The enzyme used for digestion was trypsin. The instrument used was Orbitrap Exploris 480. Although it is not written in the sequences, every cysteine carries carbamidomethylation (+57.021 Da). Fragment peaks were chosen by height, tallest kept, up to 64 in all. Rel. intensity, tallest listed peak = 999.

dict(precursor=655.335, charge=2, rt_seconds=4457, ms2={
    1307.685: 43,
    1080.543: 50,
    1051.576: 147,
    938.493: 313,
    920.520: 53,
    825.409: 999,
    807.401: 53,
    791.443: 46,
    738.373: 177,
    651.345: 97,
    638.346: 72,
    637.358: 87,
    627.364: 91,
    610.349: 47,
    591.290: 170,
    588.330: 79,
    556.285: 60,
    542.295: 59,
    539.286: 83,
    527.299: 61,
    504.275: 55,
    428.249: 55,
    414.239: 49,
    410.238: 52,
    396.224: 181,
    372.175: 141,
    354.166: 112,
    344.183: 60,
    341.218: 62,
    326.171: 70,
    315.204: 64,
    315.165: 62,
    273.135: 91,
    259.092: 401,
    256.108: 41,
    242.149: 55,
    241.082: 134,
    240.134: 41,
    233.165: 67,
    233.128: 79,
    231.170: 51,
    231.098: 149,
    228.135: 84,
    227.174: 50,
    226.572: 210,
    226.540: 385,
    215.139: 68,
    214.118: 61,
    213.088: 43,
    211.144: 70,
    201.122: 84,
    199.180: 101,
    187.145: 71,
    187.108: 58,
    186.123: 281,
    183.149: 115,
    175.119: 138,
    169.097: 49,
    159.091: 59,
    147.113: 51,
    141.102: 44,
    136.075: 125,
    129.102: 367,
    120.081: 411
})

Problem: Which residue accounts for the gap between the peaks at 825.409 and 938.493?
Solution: The spacing comes out at 113.084. That corresponds to leucine or isoleucine (L/I), residue mass 113.084.

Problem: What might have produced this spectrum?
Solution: EELISSFSLER
Assignment confidence: 99%

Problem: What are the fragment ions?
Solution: 120.081 = imm. F, 175.119 = y1, 199.180 = internal LI-CO, 201.122 = internal IS, 227.174 = internal LI, 231.098 = a2, 241.082 = b2-H2O, 259.092 = b2, 344.183 = a3, 354.166 = b3-H2O, 372.175 = b3, 504.275 = y4, 651.345 = y5, 738.373 = y6, 807.401 = y7-H2O, 825.409 = y7, 938.493 = y8, 1051.576 = y9

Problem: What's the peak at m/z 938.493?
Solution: The ion y8 gives the peak at m/z 938.493; it corresponds to the last 8 residues (ISSFSLER), charge 1+.

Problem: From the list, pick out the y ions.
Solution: y1, y4, y5, y6, y7, y8 and y9.